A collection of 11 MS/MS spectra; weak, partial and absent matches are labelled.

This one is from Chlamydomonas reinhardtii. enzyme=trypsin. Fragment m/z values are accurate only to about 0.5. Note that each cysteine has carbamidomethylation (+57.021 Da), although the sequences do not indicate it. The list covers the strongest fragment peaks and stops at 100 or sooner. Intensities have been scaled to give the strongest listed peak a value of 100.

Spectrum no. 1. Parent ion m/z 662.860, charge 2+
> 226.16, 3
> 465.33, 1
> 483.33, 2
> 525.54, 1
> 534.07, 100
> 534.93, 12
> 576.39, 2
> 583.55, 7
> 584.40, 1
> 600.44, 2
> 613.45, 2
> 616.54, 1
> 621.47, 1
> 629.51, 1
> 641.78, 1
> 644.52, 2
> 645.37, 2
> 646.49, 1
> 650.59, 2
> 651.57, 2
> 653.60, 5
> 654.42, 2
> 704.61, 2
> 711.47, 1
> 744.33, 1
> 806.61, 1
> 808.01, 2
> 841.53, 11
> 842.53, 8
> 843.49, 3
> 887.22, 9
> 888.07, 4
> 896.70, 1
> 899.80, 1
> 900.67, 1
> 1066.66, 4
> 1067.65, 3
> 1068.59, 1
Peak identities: 483.33 is b5+; 534.07 is y9++; 583.55 is y10++; 613.45 is y5+; 653.60 is parent-H2O++; 841.53 is y7+; 1066.66 is y9+; 1067.65 is y9+ iso1
Candidates:
  ASVPQPMPEVLR picked at isotope +1: 99%
Calculated monoisotopic mass: 1322.7017 Da | Intensity explained: 64% | Cleavages seen: 4 of 11 | Protein's organism: Chlamydomonas reinhardtii | Order not fixed by the main ion series: A1-S2, P4-Q5, P6-M7, P8-R12

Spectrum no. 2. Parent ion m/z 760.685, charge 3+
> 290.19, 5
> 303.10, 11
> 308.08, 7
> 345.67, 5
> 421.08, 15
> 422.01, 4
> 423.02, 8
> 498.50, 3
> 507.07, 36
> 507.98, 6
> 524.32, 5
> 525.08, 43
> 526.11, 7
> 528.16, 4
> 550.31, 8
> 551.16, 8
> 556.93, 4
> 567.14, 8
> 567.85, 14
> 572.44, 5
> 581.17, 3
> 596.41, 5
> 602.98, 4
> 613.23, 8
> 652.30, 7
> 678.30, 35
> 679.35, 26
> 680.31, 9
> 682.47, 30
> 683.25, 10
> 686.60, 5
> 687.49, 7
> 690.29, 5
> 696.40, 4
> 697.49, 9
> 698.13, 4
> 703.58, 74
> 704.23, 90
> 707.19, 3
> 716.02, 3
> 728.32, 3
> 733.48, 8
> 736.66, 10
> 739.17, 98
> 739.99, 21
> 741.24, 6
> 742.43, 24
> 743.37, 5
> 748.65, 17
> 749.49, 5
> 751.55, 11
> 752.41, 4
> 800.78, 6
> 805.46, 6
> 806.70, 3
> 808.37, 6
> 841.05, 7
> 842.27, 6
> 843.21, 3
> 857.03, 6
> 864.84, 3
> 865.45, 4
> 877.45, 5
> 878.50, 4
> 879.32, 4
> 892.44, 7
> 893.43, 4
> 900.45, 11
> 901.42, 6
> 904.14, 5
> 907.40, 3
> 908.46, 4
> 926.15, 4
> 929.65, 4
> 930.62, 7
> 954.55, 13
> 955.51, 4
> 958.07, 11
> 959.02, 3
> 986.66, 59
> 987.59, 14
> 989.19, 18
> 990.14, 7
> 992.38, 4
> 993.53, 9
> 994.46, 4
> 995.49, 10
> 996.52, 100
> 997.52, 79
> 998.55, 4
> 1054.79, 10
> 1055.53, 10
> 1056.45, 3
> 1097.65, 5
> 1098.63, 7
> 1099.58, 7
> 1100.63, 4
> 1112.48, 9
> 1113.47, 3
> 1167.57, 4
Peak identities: 303.10 is y3+; 308.08 is b3+; 690.29 is y7+; 703.58 is y20+++; 736.66 is y14++ or y21+++; 805.46 is y8+; 808.37 is b8+; 892.44 is y9+; 893.43 is y9+ iso1; 900.45 is y17++; 907.40 is b9+; 958.07 is y18++; 986.66 is y19++; 989.19 is b19++; 1055.53 is y10+; 1056.45 is y10+ iso1; 1112.48 is y11+; 1113.47 is y11+ iso1; 1167.57 is b11+
Candidates:
  AVHGDAQEVM(ox)LGYSDSGKDAGR picked at isotope +1: 99%
Calculated monoisotopic mass: 2278.0284 Da | Intensity explained: 20% | Cleavages seen: 12 of 21 | Order not fixed by the main ion series: A1-V2, A6-E8, M10-L11, S16-D19, A20-R22

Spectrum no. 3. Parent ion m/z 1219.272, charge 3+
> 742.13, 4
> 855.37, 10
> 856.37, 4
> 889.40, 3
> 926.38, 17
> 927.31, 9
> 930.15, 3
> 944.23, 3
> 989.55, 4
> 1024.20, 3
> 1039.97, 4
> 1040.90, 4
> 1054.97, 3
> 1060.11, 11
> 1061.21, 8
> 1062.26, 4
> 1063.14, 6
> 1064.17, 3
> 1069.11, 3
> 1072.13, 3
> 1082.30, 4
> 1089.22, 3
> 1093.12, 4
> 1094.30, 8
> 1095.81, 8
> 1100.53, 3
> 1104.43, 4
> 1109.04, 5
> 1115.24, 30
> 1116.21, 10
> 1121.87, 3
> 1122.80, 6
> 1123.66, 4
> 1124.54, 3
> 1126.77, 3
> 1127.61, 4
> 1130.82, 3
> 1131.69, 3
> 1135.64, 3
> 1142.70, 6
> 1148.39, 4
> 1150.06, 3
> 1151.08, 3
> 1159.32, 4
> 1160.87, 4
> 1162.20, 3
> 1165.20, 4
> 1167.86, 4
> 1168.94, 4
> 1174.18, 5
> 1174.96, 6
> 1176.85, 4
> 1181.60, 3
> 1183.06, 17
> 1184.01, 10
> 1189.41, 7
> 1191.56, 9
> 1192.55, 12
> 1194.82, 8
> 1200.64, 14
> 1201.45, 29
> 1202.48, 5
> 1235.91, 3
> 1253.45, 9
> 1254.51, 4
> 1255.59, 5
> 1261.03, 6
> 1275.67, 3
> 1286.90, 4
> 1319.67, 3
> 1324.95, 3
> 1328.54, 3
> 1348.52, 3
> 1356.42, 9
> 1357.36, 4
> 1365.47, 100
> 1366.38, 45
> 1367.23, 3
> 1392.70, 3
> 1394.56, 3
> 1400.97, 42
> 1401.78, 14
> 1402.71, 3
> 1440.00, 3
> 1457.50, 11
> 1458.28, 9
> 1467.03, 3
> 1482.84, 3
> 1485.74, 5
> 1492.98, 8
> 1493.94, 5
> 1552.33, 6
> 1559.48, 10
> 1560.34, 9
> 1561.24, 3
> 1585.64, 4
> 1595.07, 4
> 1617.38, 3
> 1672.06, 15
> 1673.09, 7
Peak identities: 855.37 is b8+; 856.37 is b8+ iso1; 926.38 is b9+; 927.31 is b9+ iso1; 1060.11 is y19++; 1191.56 is b12-H2O+ or b24-H2O++; 1200.64 is b24++; 1255.59 is y11+; 1356.42 is y26-H2O++; 1365.47 is y26++; 1394.56 is b14+; 1400.97 is y27++; 1457.50 is y28++
Candidates:
  DPEEEAALAPEGNAAAPEDLPAQLLFLHAGQNDLK picked at isotope +1: 90%
Calculated monoisotopic mass: 3653.7849 Da | Intensity explained: 32% | Cleavages seen: 6 of 34 | Protein's organism: Chlamydomonas reinhardtii | Order not fixed by the main ion series: D1-A7, P10-A14, P17-L24, L25-K35

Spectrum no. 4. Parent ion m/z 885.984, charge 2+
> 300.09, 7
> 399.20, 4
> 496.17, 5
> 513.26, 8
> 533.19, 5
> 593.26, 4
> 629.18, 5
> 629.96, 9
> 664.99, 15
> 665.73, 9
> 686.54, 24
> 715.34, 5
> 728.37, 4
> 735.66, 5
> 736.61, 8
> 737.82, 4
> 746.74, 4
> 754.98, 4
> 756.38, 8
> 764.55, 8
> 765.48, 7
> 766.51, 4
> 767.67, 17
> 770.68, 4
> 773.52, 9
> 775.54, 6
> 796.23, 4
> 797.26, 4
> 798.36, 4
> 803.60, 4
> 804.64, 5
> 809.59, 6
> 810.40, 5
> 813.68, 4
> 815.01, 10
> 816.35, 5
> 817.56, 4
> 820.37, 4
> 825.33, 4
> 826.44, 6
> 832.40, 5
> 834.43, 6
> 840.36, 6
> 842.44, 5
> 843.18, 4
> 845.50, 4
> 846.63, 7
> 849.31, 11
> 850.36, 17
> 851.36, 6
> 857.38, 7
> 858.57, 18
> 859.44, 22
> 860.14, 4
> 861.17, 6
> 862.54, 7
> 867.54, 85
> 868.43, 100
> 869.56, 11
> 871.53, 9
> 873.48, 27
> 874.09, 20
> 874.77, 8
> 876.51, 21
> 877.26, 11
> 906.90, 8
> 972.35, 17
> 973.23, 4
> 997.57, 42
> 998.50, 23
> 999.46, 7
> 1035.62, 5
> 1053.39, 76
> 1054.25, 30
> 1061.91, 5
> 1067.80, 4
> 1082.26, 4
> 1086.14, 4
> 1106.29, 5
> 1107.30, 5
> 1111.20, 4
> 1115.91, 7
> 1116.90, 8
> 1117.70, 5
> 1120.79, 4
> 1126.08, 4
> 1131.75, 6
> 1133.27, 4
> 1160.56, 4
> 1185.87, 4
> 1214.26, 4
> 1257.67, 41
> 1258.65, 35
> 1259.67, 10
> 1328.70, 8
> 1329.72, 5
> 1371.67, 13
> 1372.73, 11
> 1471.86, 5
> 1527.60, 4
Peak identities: 300.09 is b2+; 399.20 is b3+; 496.17 is b4-NH3+; 513.26 is b4+; 593.26 is b5-NH3+; 686.54 is y13++; 715.34 is y7+; 756.38 is b6-NH3+; 773.52 is b6+; 826.44 is y8-NH3+; 842.44 is a7+; 876.51 is parent-H2O++; 997.57 is y10+; 998.50 is y10+ iso1; 1160.56 is y11+; 1257.67 is y12+; 1258.65 is y12+ iso1; 1371.67 is y13+; 1372.73 is y13+ iso1
Candidates:
  WLVNPYPGQTGILSPK picked at isotope +1: 85%
Calculated monoisotopic mass: 1768.9512 Da | Intensity explained: 25% | Cleavages seen: 6 of 15 | Protein's organism: Chlamydomonas reinhardtii | Order not fixed by the main ion series: W1-L2, P7-Q9, T10-K16

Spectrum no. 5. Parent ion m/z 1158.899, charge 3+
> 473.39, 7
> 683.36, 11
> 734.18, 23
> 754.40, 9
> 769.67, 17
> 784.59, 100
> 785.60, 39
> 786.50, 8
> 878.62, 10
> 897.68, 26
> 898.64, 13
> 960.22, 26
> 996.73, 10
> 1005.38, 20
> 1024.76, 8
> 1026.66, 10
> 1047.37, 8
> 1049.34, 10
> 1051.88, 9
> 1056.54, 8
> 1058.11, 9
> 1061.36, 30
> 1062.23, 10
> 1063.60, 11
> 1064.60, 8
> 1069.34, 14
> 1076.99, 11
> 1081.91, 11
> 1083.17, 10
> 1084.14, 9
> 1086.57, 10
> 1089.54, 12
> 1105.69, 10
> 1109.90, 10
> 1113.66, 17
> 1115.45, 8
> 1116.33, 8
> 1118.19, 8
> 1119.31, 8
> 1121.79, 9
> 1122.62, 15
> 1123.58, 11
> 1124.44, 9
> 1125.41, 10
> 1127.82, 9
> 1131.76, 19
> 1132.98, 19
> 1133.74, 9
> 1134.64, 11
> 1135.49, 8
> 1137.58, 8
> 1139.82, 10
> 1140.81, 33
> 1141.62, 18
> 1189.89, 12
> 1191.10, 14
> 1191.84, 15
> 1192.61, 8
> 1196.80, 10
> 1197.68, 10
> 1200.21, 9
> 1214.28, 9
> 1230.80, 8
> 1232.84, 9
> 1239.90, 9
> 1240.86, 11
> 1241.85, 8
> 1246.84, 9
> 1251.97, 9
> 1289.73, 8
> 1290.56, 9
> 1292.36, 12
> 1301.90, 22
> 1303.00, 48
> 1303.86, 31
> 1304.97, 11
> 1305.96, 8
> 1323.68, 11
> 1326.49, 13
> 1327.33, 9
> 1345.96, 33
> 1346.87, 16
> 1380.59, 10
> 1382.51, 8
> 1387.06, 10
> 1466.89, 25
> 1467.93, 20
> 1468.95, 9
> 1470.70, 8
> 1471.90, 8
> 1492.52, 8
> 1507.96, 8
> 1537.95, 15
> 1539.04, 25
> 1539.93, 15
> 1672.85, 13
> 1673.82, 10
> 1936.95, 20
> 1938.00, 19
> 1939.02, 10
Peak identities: 473.39 is y4+; 734.18 is y13++; 769.67 is y14++; 784.59 is y7+; 785.60 is y7+ iso1; 878.62 is b18-H2O++; 897.68 is y8+; 898.64 is y8+ iso1; 960.22 is b19-H2O++; 996.73 is y9+; 1113.66 is b12+; 1230.80 is b24-H2O++; 1239.90 is b24++; 1240.86 is y11+; 1241.85 is y11+ iso1; 1323.68 is b14-H2O+; 1345.96 is b26++; 1466.89 is y13+; 1467.93 is y13+ iso1; 1470.70 is b15+; 1471.90 is b15+ iso1; 1492.52 is b29-H2O++; 1537.95 is y14+; 1672.85 is b17+; 1673.82 is b17+ iso1; 1936.95 is b19+; 1938.00 is b19+ iso1
Candidates:
  GGAAPAPEELGYDLEAMTYAPEDEVIPTLAQVR picked at isotope +1: 90%
Calculated monoisotopic mass: 3472.6708 Da | Intensity explained: 37% | Cleavages seen: 10 of 32 | Protein's organism: Chlamydomonas reinhardtii | Order not fixed by the main ion series: G1-Y12, D13-E15, A16-M17, T18-Y19, P21-E22, D23-E24, P27-L29, A30-R33

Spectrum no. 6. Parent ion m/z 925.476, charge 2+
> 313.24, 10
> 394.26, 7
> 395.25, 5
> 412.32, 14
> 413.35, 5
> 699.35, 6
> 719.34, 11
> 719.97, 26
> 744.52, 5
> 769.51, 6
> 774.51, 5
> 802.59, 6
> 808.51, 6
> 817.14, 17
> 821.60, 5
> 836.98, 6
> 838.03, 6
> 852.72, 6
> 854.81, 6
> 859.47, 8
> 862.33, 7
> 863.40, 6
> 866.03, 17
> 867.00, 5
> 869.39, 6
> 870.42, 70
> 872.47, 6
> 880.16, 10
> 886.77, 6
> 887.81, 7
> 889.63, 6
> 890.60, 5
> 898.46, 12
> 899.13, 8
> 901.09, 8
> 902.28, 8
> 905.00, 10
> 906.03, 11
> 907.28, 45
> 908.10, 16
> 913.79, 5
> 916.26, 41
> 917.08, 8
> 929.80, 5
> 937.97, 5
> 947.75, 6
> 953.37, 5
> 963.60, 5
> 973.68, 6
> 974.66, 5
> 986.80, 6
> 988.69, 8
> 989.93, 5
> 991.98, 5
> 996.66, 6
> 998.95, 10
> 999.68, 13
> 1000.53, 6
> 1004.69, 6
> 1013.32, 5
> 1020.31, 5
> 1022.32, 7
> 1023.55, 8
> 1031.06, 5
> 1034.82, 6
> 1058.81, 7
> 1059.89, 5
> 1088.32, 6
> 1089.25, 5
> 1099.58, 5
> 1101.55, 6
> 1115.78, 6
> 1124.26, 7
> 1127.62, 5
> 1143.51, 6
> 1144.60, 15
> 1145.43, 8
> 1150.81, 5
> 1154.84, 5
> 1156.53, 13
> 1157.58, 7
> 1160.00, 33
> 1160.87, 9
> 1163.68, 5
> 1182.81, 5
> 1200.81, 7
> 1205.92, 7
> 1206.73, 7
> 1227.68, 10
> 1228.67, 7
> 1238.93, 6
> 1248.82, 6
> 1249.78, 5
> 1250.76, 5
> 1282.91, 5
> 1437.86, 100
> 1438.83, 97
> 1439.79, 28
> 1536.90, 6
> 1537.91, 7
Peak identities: 313.24 is b3+; 394.26 is b4-H2O+; 412.32 is b4+; 413.35 is b4+ iso1; 699.35 is y5+; 719.34 is y13++; 808.51 is b8+; 869.39 is y7+; 916.26 is parent-H2O++; 963.60 is b10-NH3+; 1150.81 is b12+; 1156.53 is y10+; 1157.58 is y10+ iso1; 1227.68 is y11+; 1228.67 is y11+ iso1; 1437.86 is y13+; 1438.83 is y13+ iso1; 1536.90 is y14+; 1537.91 is y14+ iso1
Candidates:
  QLAVPLADTAAVMEEYK picked at isotope +1: 55%

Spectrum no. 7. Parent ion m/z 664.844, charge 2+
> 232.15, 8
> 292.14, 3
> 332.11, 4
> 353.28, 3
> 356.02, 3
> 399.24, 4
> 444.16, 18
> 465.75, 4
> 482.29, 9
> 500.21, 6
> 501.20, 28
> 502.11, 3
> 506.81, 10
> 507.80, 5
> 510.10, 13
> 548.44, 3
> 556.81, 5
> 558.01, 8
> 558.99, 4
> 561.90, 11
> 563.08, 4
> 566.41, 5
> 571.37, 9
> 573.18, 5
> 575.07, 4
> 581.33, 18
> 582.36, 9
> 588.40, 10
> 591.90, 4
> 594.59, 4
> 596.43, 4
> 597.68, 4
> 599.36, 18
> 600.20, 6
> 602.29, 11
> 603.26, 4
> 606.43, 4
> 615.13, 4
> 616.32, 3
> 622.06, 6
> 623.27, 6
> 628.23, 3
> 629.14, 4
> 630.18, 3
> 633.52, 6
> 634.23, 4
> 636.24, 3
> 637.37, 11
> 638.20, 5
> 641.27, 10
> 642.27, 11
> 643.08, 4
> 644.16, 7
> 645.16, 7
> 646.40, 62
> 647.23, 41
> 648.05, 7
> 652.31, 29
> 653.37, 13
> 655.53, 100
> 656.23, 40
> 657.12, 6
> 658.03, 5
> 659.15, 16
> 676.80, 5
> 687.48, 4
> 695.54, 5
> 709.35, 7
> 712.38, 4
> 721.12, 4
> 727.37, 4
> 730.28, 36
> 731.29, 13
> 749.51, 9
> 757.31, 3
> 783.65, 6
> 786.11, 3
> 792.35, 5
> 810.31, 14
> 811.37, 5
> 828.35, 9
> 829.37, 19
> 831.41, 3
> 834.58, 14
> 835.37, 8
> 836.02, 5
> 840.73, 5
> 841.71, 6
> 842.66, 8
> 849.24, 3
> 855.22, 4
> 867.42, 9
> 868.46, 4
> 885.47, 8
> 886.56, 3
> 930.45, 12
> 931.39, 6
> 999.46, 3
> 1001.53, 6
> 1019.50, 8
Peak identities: 232.15 is y2+; 399.24 is b4+; 444.16 is y4+; 482.29 is b5-H2O+; 500.21 is b5+; 501.20 is y5+; 502.11 is y5+ iso1; 558.01 is y12++; 571.37 is a6+; 581.33 is b6-H2O+; 582.36 is b6-H2O+ iso1; 599.36 is b6+; 600.20 is b6+ iso1; 602.29 is y6+; 603.26 is y6+ iso1; 641.27 is y7-H2O+; 642.27 is y7-NH3+; 643.08 is y7-NH3+ iso1; 652.31 is b7-H2O+; 653.37 is b7-H2O+ iso1; 655.53 is parent-H2O++; 659.15 is y7+; 709.35 is b8-H2O+; 712.38 is y8-H2O+; 727.37 is b8+; 730.28 is y8+; 731.29 is y8+ iso1; 810.31 is b9-H2O+; 828.35 is b9+; 829.37 is y9+; 867.42 is b10-H2O+; 868.46 is b10-H2O+ iso1; 885.47 is b10+; 886.56 is b10+ iso1; 930.45 is y10+; 931.39 is y10+ iso1; 1001.53 is y11+
Candidates:
  VDLATVAGTGPN(deam)GR: 95%
Calculated monoisotopic mass: 1327.6732 Da | Intensity explained: 52% | Cleavages seen: 10 of 13 | Protein's organism: Chlamydomonas reinhardtii | Order not fixed by the main ion series: V1-D2, P11-N12, G13-R14

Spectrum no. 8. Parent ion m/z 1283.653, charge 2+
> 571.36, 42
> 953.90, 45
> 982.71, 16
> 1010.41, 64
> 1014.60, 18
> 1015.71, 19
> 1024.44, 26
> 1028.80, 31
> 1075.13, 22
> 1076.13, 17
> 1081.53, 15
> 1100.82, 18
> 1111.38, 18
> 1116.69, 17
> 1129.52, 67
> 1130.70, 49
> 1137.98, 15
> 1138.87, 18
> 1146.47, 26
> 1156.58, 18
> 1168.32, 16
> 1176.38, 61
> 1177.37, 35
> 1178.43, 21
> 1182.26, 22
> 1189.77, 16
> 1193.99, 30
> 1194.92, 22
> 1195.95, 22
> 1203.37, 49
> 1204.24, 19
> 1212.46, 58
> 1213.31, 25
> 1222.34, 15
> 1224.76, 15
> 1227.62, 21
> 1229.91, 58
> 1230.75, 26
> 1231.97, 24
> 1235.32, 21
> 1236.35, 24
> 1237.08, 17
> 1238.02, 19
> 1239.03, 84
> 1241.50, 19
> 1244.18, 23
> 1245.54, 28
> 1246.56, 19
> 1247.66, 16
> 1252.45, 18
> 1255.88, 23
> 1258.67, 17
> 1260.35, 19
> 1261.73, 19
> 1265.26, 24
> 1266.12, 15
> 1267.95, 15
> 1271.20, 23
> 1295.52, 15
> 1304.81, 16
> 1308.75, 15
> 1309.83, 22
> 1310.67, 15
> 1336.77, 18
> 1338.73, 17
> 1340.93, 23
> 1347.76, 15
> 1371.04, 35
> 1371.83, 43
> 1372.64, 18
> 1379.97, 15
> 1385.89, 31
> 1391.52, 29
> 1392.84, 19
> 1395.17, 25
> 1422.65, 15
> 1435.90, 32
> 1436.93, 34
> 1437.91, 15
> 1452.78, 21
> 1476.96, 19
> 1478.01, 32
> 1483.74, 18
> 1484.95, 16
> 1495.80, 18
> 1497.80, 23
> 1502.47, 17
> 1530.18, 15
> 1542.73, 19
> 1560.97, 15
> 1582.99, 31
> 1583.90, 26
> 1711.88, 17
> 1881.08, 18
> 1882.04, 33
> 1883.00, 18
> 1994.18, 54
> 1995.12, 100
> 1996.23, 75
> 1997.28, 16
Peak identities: 571.36 is y6+; 982.71 is y10+; 1014.60 is b11+; 1081.53 is y11+; 1129.52 is b12+; 1130.70 is b12+ iso1; 1435.90 is y15+; 1436.93 is y15+ iso1; 1483.74 is b16+; 1582.99 is b17+; 1583.90 is b17+ iso1; 1881.08 is b20+; 1994.18 is b21+
Candidates:
  GREEAGGSGNVDGPSLVQGLLPEALAA picked at isotope +2: 50%
  GREEAGGSGN(deam)VDGPSLVQGLLPEALAA picked at isotope +1: 15%
  GREEAGGSGNVDGPSLVQ(deam)GLLPEALAA picked at isotope +1: 15%
A deamidated peptide is hard to tell from a heavier isotope of the unmodified one.

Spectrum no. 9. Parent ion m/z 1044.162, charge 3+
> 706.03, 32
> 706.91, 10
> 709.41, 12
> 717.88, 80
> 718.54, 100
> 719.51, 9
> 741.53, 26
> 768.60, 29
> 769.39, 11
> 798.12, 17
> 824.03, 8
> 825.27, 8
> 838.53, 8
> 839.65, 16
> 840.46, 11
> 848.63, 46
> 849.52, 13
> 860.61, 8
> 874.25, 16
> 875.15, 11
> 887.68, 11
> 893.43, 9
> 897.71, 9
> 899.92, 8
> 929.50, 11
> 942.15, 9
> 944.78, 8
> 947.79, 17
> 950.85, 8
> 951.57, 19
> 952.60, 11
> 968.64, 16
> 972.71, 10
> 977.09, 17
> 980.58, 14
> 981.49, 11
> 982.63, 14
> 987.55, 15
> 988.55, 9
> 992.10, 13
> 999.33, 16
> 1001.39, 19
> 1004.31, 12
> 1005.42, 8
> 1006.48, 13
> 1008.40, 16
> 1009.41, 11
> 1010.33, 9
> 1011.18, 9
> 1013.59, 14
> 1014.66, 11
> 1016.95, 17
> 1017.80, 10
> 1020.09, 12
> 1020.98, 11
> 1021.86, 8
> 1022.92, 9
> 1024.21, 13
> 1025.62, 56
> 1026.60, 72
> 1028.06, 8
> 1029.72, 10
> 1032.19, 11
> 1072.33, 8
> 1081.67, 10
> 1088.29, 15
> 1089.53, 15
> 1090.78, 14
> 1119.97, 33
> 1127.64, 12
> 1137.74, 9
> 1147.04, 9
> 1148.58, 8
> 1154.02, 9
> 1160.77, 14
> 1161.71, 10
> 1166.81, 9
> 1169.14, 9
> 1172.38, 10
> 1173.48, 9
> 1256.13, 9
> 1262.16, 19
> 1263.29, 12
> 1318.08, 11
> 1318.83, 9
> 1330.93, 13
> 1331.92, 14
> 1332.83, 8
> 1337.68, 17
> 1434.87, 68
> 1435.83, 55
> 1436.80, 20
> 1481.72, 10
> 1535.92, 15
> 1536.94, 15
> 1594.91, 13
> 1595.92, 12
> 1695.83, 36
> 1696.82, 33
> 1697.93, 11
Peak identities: 709.41 is y5+; 717.88 is y12++; 825.27 is y14++; 838.53 is b8+; 848.63 is b16++; 860.61 is y15++; 893.43 is y7+; 897.71 is b17++; 951.57 is b9+; 952.60 is b9+ iso1; 980.58 is y8+; 981.49 is y8+ iso1; 1119.97 is b21++; 1127.64 is y9+; 1147.04 is y20++; 1256.13 is y22++; 1337.68 is y11+; 1434.87 is y12+; 1435.83 is y12+ iso1; 1535.92 is y13+; 1536.94 is y13+ iso1
Candidates:
  AIGCSMFALCN(deam)NAALTPPIFSALCSTWR: 30%
  AIGCSMFALCNNAALTPPIFSALCSTWR picked at isotope +1: 30%
  AIGCSMFALCNN(deam)AALTPPIFSALCSTWR: 25%
Protein's organism: Chlamydomonas reinhardtii

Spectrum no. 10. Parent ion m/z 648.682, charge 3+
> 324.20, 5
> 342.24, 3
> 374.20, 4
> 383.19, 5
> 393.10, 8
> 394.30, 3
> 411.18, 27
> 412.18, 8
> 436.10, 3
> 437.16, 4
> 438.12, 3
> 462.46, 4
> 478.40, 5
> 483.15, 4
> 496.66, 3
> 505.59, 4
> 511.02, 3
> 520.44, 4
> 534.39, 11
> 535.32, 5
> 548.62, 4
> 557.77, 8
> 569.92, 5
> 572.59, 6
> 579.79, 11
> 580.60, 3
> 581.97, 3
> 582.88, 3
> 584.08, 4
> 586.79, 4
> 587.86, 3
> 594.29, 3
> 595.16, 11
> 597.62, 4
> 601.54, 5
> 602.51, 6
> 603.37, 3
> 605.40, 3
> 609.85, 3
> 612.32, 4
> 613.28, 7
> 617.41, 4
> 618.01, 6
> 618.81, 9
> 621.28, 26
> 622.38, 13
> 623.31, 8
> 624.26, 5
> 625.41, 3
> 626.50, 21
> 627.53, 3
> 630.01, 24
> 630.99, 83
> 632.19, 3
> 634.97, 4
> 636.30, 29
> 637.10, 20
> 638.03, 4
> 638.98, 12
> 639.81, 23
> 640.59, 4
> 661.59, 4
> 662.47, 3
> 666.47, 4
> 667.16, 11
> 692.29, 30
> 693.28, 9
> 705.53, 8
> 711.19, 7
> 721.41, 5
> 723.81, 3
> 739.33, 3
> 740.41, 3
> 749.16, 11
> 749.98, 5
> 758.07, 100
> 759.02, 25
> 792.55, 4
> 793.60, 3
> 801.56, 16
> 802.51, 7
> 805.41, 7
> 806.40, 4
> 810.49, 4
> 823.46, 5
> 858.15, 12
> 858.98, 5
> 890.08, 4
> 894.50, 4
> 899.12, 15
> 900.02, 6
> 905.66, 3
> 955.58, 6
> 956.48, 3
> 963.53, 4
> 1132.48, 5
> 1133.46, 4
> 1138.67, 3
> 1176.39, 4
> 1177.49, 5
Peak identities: 342.24 is b3+; 374.20 is y3+; 411.18 is b4-H2O+; 412.18 is b4-H2O+ iso1; 534.39 is y4+; 621.28 is y5+; 622.38 is y5+ iso1; 626.50 is b13++; 692.29 is y6+; 693.28 is y6+ iso1; 739.33 is b8+; 758.07 is y15++; 801.56 is y16++; 805.41 is y7+; 806.40 is y7+ iso1; 810.49 is b9+; 858.15 is y17++; 1138.67 is b12+
Candidates:
  EVLSPAAAALSQLASCNLK picked at isotope +1: 99%
Calculated monoisotopic mass: 1942.0194 Da | Intensity explained: 34% | Cleavages seen: 10 of 18 | Protein's organism: Chlamydomonas reinhardtii | Order not fixed by the main ion series: E1-V2, P5-A8, L10-Q12, N17-K19

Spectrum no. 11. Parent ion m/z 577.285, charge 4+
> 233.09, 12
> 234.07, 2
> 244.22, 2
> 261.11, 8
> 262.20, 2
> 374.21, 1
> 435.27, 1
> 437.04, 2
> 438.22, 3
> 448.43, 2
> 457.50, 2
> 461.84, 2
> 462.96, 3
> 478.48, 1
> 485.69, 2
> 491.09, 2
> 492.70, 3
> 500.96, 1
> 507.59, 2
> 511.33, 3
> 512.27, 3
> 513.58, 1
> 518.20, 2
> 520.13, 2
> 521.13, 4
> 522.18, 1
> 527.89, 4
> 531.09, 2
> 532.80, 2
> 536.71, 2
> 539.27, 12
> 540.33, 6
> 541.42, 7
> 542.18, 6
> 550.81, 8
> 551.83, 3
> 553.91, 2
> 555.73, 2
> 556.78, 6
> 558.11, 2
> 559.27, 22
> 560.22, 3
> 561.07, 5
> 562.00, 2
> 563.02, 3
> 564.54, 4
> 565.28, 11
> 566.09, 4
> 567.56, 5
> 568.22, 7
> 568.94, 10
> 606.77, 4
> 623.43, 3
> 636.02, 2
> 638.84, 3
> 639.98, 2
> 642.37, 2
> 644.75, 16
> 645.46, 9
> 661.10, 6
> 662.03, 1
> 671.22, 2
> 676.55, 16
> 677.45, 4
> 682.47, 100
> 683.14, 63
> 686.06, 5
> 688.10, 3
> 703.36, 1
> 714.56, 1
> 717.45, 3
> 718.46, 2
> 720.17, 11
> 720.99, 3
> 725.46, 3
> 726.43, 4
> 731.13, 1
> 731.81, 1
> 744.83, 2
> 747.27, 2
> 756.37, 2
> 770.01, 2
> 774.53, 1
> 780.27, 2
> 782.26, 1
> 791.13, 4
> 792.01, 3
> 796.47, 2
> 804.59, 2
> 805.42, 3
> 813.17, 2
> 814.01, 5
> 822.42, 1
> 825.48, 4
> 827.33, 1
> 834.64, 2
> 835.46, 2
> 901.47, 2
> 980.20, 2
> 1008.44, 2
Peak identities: 233.09 is a2+; 261.11 is b2+; 438.22 is y4+; 539.27 is y5+; 644.75 is y17+++; 676.55 is y18-H2O+++; 682.47 is y18+++; 717.45 is b12++; 720.17 is y19+++; 725.46 is y7+
Candidates:
  FLLNMQHSEGIYM(ox)SVTGHPK picked at isotope +1: 98%
Calculated monoisotopic mass: 2304.1031 Da | Intensity explained: 35% | Cleavages seen: 7 of 19 | Protein's organism: Chlamydomonas reinhardtii | Order not fixed by the main ion series: N4-Y12, S14-V15, G17-K20